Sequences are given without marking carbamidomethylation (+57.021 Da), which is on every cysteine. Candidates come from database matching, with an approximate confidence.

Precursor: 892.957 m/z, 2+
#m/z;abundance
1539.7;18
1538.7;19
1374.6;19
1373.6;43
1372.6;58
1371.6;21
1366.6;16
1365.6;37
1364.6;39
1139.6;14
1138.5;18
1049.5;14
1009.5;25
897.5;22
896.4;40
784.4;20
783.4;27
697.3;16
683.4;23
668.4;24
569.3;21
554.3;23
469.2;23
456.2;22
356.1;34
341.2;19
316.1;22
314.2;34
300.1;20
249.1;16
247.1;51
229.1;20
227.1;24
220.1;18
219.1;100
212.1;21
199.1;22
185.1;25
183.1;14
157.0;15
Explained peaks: 212.1 = y2 +GK[Label:13C(6)15N(2)], 341.2 = y3 +E, 456.2 = y4 +D, 569.3 = y5 +I, 668.4 = y6 +V, 783.4 = y7 +D, 896.4 = y8 +L, 1009.5 = y9 +I, 1138.5 = y10 +E, 1364.6 = y12 +PE, 1538.7 = y14 +SS, 247.1 = b2 +FV, 229.1 = b2-H2O, 316.1 = b3-H2O, 219.1 = a2, 897.5 = y8 13C, 1139.6 = y10 13C, 1365.6 = y12 13C, 1539.7 = y14 13C
Top hit: FVSSPEEILDVIDEGK[Label:13C(6)15N(2)] [almost certain, 99%]
Molecular formula: C73[13C]6H125N15[15N]2O29 | Calculated monoisotopic mass: 1783.8971 Da | Cleavages seen: 11 of 15 | Residues the ladder does not order: F1-V2, P5-E6, G15-K16

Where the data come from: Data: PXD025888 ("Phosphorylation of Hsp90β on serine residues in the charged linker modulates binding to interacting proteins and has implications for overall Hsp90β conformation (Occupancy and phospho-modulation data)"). The biological source of the sample is Homo sapiens. What were the spectra measured on? Orbitrap Fusion. Fragments were measured at unit resolution, so match them within 0.5 m/z.